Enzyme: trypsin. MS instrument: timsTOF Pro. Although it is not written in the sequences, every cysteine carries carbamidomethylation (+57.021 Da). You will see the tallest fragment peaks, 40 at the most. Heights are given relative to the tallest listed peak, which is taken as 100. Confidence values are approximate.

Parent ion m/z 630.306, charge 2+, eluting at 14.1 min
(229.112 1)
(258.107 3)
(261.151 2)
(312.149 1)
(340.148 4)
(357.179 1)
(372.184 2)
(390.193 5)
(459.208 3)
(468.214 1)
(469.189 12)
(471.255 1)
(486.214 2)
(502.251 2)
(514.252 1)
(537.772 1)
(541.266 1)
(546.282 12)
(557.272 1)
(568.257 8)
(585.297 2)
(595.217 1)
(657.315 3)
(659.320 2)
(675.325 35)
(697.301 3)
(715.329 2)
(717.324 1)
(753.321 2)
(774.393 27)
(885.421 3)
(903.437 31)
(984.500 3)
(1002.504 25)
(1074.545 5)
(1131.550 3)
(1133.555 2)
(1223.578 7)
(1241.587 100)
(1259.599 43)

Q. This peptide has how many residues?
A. 12 residues long.

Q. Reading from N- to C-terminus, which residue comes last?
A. The residue is lysine (K).

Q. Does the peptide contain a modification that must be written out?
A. None.

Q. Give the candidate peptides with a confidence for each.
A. QEVEVEGVEGGK
How sure: 0.99
Runners-up: none in contention

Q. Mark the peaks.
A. 1259.599 [parent], 675.325 [y7], 903.437 [y9], 774.393 [y8], 1002.504 [y10], 546.282 [y6], 469.189 [b4-NH3], 568.257 [b5-NH3], 390.193 [y4], 340.148 [b3-NH3], 258.107 [b2], 885.421 [y9-H2O], 697.301 [b6-NH3], 984.500 [y10-H2O], 657.315 [y7-H2O], 1131.550 [y11], 261.151 [y3], 486.214 [b4], 372.184 [y4-H2O], 585.297 [b5], 753.321 [b7-H2O], 471.255 [y5-H2O], 468.214 [b4-H2O], 357.179 [b3], 557.272 [y11-H2O 2+]

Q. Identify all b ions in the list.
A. b2, b3, b4 and b5.